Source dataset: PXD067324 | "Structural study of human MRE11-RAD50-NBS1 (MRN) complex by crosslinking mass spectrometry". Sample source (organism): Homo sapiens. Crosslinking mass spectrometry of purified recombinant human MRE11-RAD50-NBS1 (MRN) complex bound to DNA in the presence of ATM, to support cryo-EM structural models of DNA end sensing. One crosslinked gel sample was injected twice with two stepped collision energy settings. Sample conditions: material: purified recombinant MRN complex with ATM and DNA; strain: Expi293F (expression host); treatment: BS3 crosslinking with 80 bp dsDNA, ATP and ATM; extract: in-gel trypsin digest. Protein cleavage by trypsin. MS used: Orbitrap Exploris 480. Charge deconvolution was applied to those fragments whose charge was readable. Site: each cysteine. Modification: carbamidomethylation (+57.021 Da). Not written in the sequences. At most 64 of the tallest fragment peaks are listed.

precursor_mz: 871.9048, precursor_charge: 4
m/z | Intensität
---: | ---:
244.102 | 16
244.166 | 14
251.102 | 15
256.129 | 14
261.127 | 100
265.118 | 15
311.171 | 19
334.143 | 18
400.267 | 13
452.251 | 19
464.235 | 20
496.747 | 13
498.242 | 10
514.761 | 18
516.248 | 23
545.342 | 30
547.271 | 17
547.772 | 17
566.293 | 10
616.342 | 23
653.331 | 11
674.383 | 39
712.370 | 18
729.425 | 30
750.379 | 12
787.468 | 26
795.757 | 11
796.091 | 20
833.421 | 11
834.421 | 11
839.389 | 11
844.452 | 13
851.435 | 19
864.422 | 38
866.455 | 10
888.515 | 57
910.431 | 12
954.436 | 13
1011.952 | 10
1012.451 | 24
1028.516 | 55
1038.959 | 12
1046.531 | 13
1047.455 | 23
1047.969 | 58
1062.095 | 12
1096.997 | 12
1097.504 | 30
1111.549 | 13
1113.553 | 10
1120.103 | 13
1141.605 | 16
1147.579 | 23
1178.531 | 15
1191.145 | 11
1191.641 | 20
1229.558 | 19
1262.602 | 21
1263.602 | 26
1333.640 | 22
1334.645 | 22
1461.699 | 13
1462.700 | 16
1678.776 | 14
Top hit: LM[+15.9949]PSAPVNTTTYVADTESEQADTW[+15.9949]DLSERPK
Chance of being right: 0.90
Mods: oxidation on M2 and oxidation on W24
Elemental formula: C148H230N38O57S
Mass error: -2.5 ppm
Backbone bonds with an ion: 19 of 30
Source protein: Nibrin (NBN, O60934)
Residues: 352-382
Organism: Homo sapiens
Stretches of unproven order: L1-M2, P3-A5, P6-V7, N8-T10, V13-A14, T16-E17, S18-E19, S27-E28, P30-K31
Peak labels:
ion	m/z
y2	244.166
y3	400.267
y5	616.342
y6	729.425
y7	844.452
y8	1046.531
y9	1147.579
y10	1262.602
y11	1333.640
y12	1461.699
y14(2+)	839.389
y16(2+)	954.436
y17(2+)	1011.952
y19(2+)	1096.997
y20(2+)	1178.531
b2	261.127
b5	516.248
b7	712.370
b10	1028.516
y8-H2O(2+)	514.761
y18-NH3(2+)	1038.959
b5-CH4SO	452.251
b5-H2O	498.242
b9-NH3	910.431
b11-H2O	1111.549
internal PSA	256.129
internal TY	265.118
internal PVN	311.171
internal PSAPVN	566.293
y19(2+) M+1	1097.504
y10 M+1	1263.602
y11 M+1	1334.645
y12 M+1	1462.700